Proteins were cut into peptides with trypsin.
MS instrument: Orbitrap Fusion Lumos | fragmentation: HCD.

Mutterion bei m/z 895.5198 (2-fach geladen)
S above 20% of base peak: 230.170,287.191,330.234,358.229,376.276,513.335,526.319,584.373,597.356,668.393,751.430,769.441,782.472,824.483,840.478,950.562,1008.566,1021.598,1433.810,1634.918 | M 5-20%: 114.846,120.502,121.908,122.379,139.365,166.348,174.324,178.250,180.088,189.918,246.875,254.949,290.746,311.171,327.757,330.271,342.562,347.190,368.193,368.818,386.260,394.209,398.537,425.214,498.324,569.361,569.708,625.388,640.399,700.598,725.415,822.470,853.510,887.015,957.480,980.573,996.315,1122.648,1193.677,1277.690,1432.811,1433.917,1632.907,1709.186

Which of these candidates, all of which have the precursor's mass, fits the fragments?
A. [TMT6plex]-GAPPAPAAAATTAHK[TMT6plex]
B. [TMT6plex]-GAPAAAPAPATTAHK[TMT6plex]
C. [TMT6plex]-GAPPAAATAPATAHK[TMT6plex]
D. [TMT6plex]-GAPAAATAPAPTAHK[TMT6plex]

Option D, [TMT6plex]-GAPAAATAPAPTAHK[TMT6plex].

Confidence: 99%
Peaks accounted for:
mz,ion
230.17,intact tag
287.19,b1
311.17,internal APAA
330.23,a2
358.23,b2
376.28,y1
498.32,a4
513.34,y2
526.32,b4
569.36,a5
584.37,y3
597.36,b5
640.40,a6
668.39,b6
751.43,b7-H2O
769.44,b7
782.47,y5
822.47,b8-H2O
840.48,b8
853.51,y6
950.56,y7
980.57,a10
1008.57,b10
1021.60,y8
1122.65,y9
1193.68,y10
1432.81,y13
1433.81,y13 isotope